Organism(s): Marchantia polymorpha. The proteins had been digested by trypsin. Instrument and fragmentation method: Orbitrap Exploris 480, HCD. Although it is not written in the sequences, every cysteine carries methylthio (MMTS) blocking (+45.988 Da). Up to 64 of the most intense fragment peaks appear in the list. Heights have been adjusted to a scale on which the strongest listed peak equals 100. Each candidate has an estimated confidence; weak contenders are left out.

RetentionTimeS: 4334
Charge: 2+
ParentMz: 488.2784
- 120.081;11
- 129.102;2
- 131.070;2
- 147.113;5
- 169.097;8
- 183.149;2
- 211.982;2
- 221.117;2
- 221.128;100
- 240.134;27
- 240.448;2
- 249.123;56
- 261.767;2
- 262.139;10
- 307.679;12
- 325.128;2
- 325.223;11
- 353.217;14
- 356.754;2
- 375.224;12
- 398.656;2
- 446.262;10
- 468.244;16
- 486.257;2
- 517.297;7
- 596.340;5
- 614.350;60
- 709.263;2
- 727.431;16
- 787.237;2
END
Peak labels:
147.113	y1
262.139	y2
375.224	y3
446.262	y4
517.297	y5
614.350	y6
307.679	y6²⁺
727.431	y7
249.123	b2
129.102	y1-H2O
596.340	y6-H2O
221.128	a2
169.097	int(PA)
240.134	int(PAA)
353.217	int(IPAA)
468.244	int(PAALD)
120.081	imm F
ID: TFIPAALDK (confidence 0.99)
Calculated mass: 974.5437 Da
Mass error: -1.5 ppm
Matched intensity: 91%
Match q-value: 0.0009
Precursor neutral mass: 974.542 Da
Order not fixed by the main ion series: T1-F2